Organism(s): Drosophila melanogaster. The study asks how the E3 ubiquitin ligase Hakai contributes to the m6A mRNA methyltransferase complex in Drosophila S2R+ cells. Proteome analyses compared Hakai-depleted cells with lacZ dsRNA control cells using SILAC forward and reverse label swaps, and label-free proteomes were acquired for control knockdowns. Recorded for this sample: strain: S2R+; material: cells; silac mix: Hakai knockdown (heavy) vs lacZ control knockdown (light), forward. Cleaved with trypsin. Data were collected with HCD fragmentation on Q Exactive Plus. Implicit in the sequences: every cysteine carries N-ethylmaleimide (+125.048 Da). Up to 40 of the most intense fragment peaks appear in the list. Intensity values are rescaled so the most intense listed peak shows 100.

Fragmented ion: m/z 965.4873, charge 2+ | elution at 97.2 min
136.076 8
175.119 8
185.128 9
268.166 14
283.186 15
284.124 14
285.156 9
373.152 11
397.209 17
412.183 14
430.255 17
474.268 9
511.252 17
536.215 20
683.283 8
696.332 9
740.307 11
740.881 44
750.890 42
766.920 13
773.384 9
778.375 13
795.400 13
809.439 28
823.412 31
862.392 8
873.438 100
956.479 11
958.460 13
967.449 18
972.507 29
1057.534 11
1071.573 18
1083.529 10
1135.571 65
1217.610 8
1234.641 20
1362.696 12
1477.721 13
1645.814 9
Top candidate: (+26)-IQEIEEM(ox)QAQTIAEVR
Confidence: 0.35
Peak identities:
175.119	y1
268.166	b2
397.209	b3
474.268	y4
956.479	prec-H2O++